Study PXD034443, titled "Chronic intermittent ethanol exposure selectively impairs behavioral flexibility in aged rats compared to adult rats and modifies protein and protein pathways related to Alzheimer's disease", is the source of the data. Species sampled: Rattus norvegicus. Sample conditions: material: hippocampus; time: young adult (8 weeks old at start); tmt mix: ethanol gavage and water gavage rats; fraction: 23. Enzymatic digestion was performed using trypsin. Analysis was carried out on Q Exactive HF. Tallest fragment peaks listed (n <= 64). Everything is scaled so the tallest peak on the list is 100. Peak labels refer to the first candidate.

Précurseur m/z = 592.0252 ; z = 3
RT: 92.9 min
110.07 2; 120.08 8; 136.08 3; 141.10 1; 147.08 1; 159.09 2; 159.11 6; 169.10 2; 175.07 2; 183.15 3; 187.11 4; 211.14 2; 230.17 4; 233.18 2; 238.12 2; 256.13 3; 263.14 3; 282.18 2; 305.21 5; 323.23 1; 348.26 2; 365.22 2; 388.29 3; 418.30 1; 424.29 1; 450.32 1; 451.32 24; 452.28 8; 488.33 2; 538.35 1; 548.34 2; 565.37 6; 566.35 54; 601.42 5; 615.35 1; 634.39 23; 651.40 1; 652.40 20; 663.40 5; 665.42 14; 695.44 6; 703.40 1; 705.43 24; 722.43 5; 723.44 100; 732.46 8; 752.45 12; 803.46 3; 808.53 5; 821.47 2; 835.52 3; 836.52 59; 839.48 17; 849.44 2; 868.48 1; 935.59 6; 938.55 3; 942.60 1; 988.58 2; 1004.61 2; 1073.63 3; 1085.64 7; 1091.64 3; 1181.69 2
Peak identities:
y1: 451.32
y2: 566.35
y3: 665.42
y4: 752.45
y5: 839.48
y6: 938.55
b1: 452.28
b2: 565.37
b3: 652.40
b4: 723.44
b5: 836.52
b6: 935.59
y2-H2O: 548.34
y5-H2O: 821.47
b3-H2O: 634.39
b4-H2O: 705.43
b7-H2O: 1004.61
b8-H2O: 1091.64
a1: 424.29
a4: 695.44
a5: 808.53
internal-SS-CO: 147.08
internal-VS-CO: 159.11
internal-VS-H2O: 169.10
internal-SS: 175.07
internal-VS: 187.11
imm(F): 120.08
tag ion: 305.21
Potential peptides:
1. [TMTpro]-FLSAIVSSVDK[TMTpro] - 99%
Bonds covered: 10 of 10
Measured neutral mass: 1773.054 Da